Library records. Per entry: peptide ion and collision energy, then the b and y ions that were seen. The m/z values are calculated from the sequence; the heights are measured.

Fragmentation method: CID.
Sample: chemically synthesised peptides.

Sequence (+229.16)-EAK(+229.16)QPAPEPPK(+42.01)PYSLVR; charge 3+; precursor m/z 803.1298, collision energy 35
359.213[0.05] b(1)
394.258[0.08] b(3)++
430.250[0.02] b(2)
452.766[0.02] y(7)++
458.287[0.35] b(4)++
474.303[0.01] y(4)
501.293[0.05] y(8)++
506.813[0.12] b(5)++
542.332[1.00] b(6)++
549.819[0.66] y(9)++
590.858[0.09] b(7)++
614.340[0.01] y(10)++
637.367[0.01] y(5)
655.379[0.71] b(8)++
662.867[0.05] y(11)++
703.906[0.08] b(9)++
734.420[0.28] y(6)
746.912[0.03] y(13)++
752.432[0.03] b(10)++
787.508[0.06] b(3)
837.485[0.14] b(11)++
904.525[0.04] y(7)
915.566[0.16] b(4)
967.543[0.03] b(13)++
989.570[0.05] y(15)++
1001.578[0.16] y(8)
1011.059[0.01] b(14)++
1012.619[0.01] b(5)
1025.088[0.11] y(16)++
1067.601[0.02] b(15)++
1083.656[0.19] b(6)
1098.631[0.80] y(9)
1117.135[0.07] b(16)++
1227.673[0.03] y(10)
1309.752[0.17] b(8)
1324.726[0.46] y(11)
1395.763[0.02] y(12)
1492.816[0.09] y(13)

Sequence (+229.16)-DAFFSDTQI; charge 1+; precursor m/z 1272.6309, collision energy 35
416.234[0.06] b(2)
563.303[0.16] b(3)
710.336[0.21] y(6)
797.403[0.13] b(5)
912.430[1.00] b(6)
928.441[0.01] y(8)
1013.478[0.21] b(7)
1141.536[0.46] b(8)

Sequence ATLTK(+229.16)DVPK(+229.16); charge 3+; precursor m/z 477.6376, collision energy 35
173.092[0.01] b(2)
237.168[0.16] y(2)++
286.176[0.04] b(3)
344.216[0.02] y(4)++
372.744[0.06] b(5)++
376.276[0.27] y(1)
387.224[0.04] b(4)
430.258[0.10] b(6)++
473.328[1.00] y(2)
522.845[0.02] y(5)++
528.319[0.04] b(8)++
572.397[0.04] y(3)
573.368[0.07] y(6)++
629.910[0.03] y(7)++
687.424[0.09] y(4)
744.482[0.02] b(5)
859.509[0.01] b(6)
958.577[0.03] b(7)

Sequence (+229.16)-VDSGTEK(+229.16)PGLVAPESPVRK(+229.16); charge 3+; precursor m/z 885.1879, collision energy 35
329.239[0.11] b(1)
376.276[0.37] y(1)
408.269[0.34] y(5)++
444.266[0.39] b(2)
472.790[0.03] y(6)++
521.316[0.11] y(7)++
531.298[0.05] b(3)
532.377[0.03] y(2)
556.835[0.05] y(8)++
588.319[0.37] b(4)
606.369[0.06] y(9)++
631.445[0.06] y(3)
636.864[0.03] b(8)++
665.374[0.19] b(9)++
689.367[0.12] b(5)
691.422[0.11] y(11)++
721.916[0.55] b(10)++
728.498[0.09] y(4)
739.948[0.36] y(12)++
771.451[0.95] b(11)++
806.969[1.00] b(12)++
815.530[0.28] y(5)
818.409[0.31] b(6)
855.496[0.11] b(13)++
918.577[0.56] y(13)++
920.017[0.19] b(14)++
944.573[0.05] y(6)
963.533[0.08] b(15)++
983.099[0.06] y(14)++
1012.059[0.05] b(16)++
1033.622[0.09] y(15)++
1041.625[0.61] y(7)
1061.593[0.16] b(17)++
1062.133[0.09] y(16)++
1105.649[0.95] y(17)++
1112.662[0.36] y(8)
1139.644[0.14] b(18)++
1163.163[0.45] y(18)++
1175.667[0.16] b(7)
1211.731[0.25] y(9)
1272.720[0.03] b(8)
1324.815[0.03] y(10)
1381.836[0.05] y(11)
1442.826[0.03] b(10)
1478.889[0.23] y(12)
1541.894[0.03] b(11)
1612.931[0.16] b(12)
1839.026[0.06] b(14)